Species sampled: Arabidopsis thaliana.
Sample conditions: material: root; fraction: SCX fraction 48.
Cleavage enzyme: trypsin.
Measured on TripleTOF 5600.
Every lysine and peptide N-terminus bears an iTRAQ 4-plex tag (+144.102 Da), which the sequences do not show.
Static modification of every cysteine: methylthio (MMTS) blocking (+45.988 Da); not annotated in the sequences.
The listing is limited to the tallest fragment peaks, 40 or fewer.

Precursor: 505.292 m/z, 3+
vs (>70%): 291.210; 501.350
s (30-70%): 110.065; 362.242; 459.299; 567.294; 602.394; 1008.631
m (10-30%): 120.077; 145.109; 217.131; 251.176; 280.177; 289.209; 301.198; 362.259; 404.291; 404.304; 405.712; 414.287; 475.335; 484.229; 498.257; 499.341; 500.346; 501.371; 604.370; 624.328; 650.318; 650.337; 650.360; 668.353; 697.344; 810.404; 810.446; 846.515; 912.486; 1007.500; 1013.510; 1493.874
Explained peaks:
mz,ion
145.109,tag ion
251.176,y(3)^2
291.210,y(1)
404.304,y(2)
498.257,b(8)-18^2
501.350,y(3)
567.294,b(4)
602.394,y(4)
650.337,b(5)-18
668.353,b(5)
846.515,y(6)
912.486,b(7)
1013.510,b(8)
Best hit: EHGVTPFTPLK
Estimated probability: 99%
Monoisotopic mass: 1512.8544 Da | Intensity explained: 43% | Measured neutral mass: 1512.854 Da